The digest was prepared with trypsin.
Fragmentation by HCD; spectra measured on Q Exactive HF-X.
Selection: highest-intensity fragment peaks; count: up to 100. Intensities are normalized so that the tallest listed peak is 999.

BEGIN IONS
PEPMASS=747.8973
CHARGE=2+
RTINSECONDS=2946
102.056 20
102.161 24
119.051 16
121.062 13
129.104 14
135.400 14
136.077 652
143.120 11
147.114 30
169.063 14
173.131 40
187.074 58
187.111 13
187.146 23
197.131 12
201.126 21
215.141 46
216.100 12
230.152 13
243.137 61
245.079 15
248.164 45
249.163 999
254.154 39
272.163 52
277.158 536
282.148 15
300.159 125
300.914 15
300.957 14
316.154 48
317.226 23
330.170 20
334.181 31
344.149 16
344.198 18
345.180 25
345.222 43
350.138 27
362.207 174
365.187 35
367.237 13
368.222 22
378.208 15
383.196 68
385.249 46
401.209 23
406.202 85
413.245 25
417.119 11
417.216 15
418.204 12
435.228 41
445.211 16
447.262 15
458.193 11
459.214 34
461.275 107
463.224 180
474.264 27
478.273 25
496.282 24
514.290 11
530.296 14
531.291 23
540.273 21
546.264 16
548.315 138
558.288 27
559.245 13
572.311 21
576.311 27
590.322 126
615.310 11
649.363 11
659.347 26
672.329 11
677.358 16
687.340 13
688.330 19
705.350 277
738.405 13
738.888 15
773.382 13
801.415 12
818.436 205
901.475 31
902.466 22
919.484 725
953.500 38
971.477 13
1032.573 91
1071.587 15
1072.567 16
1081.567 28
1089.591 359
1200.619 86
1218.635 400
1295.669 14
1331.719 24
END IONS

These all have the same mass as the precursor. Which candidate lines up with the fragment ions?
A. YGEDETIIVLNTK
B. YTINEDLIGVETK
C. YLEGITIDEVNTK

YLEGITIDEVNTK (C). Matched b and y ions per candidate: 5 for A, 4 for B and 17 for C.

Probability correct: 99%
Peaks accounted for: 102.06 -> imm(E), 129.10 -> y1-18, 136.08 -> imm(Y), 147.11 -> y1, 169.06 -> EG-18 internal, 187.07 -> EG internal, 187.15 -> IT-28 internal, 197.13 -> IT-18 internal, 215.14 -> IT internal, 216.10 -> NT internal, 230.15 -> y2-18, 243.14 -> LE internal, 245.08 -> DE internal, 248.16 -> y2, 249.16 -> a2, 254.15 -> GIT-18 internal, 272.16 -> GIT internal, 277.16 -> b2, 282.15 -> LEG-18 internal, 300.16 -> LEG internal, 330.17 -> TID internal, 344.15 -> DEV internal, 344.20 -> y3-18, 345.18 -> y3-17, 362.21 -> y3, 378.21 -> a3, 385.25 -> GITI internal, 401.21 -> y7-17^2+, 406.20 -> b3, 413.25 -> LEGI internal, 435.23 -> a4, 445.21 -> b4-18, 458.19 -> DEVN internal, 459.21 -> TIDE internal, 461.28 -> y4, 463.22 -> b4, 548.32 -> a5, 572.31 -> y5-18, 576.31 -> b5, 590.32 -> y5, 649.36 -> a6, 659.35 -> b6-18, 677.36 -> b6, 687.34 -> y6-18, 705.35 -> y6, 738.89 -> parent-18^2+, 801.42 -> y7-17, 818.44 -> y7, 901.48 -> y8-18, 902.47 -> y8-17, 919.48 -> y8, 1032.57 -> y9, 1071.59 -> y10-18, 1072.57 -> y10-17, 1089.59 -> y10, 1200.62 -> y11-18, 1218.64 -> y11, 1331.72 -> y12
Another precursor seems to contribute: SLDVQSQFETTLK/2 at m/z 748.39, with 201.13 -> b2, 316.15 -> b3, 953.50 -> y8, 1081.57 -> y9, 1295.67 -> y11